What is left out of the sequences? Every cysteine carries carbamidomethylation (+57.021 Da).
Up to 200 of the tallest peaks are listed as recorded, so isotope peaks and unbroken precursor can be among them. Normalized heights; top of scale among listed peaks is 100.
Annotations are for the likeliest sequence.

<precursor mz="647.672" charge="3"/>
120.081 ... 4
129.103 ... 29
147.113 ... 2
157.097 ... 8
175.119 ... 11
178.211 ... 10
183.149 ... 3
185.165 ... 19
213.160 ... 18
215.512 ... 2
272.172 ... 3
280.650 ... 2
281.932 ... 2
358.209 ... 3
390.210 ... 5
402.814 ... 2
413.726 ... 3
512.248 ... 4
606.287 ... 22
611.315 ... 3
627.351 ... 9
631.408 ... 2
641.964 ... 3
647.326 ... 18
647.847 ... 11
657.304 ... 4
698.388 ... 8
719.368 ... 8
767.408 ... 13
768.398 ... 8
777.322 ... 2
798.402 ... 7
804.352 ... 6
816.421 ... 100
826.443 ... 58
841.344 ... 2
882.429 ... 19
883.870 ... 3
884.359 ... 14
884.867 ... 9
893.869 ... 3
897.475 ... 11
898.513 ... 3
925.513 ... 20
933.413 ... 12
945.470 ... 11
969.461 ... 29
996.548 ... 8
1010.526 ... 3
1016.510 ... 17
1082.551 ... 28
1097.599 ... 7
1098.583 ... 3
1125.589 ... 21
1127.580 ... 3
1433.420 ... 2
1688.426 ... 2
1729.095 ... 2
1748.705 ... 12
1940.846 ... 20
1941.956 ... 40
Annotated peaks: y1 (175.119) | y3 (390.210) | b7++ (413.726) | y5 (606.287) | b5 (627.351) | b6 (698.388) | y6 (719.368) | b14-H2O++ (767.408) | y7-H2O (798.402) | y7 (816.421) | b7 (826.443) | b8 (925.513) | y8 (945.470) | b9 (996.548) | y9 (1016.510) | a10 (1097.599) | b10 (1125.589)
First choice: LRELDAQVAEPITDSQR (prob. 0.99)
PTMs: none
Elemental formula: C81H137N25O30
Calculated mass: 1939.9963 Da
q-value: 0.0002
From protein: Synaptosomal-associated protein 29 (LOC113503064, A0A7E5WKM0)
Organism: Trichoplusia ni
Order not shown by the fragments: L1-D5, T13-D14, S15-Q16

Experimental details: The study's record names Spodoptera frugiperda and Trichoplusia ni. Sample conditions: strain: High Five; material: cells; extract: tryptic peptides, high pH reversed-phase prefractionated; method: MaxQuant Andromeda peak list, HCD FTMS. Enzyme: trypsin. Multiply charged fragments may be listed at their singly charged m/z, since the data were charge-deconvoluted.